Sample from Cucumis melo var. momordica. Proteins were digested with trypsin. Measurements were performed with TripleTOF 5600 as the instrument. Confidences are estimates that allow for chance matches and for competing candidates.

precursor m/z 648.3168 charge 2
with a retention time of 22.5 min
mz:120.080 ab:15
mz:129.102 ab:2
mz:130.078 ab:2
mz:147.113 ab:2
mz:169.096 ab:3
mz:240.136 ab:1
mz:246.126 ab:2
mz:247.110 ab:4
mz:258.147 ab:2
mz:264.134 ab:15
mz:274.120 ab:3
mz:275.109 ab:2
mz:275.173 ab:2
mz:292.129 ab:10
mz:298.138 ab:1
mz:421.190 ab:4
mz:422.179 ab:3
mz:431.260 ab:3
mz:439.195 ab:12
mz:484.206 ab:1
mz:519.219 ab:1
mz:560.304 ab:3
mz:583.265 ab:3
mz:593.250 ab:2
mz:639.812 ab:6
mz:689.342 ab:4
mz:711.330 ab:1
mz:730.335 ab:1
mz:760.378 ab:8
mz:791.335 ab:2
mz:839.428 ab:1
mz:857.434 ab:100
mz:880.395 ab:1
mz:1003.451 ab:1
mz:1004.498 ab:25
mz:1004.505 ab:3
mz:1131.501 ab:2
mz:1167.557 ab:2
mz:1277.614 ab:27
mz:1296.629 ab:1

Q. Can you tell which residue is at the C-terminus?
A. Residue: lysine (K).

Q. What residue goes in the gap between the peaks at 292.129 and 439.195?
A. The residue mass of phenylalanine (F) is 147.068, which matches the gap of 147.066.

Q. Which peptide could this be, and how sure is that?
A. QYFPAEEGVQK (99%)

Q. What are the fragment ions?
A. [(120.080, "immonium F"), (129.102, "y1-H2O"), (147.113, "y1"), (169.096, "int PA"), (258.147, "y2-NH3"), (264.134, "a2"), (274.120, "b2-H2O"), (275.173, "y2"), (292.129, "b2"), (298.138, "int PAE"), (421.190, "b3-H2O"), (422.179, "b3-NH3"), (431.260, "y4"), (439.195, "b3"), (484.206, "int PAEEG"), (519.219, "b4-NH3"), (560.304, "y5"), (639.812, "parent-NH3++"), (689.342, "y6"), (760.378, "y7"), (839.428, "y8-H2O"), (857.434, "y8"), (1003.451, "b9-H2O"), (1004.505, "y9"), (1131.501, "b10-H2O"), (1167.557, "y10")]

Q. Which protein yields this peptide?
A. Lipoxygenase (E6C27_scaffold385G00600, A0A5A7U185), residues 507 to 517 (not unique: other genes encoding it, 9).

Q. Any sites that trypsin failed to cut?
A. Missed cleavages: none.

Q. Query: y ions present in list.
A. y1, y2, y4, y5, y6, y7, y8, y9 and y10.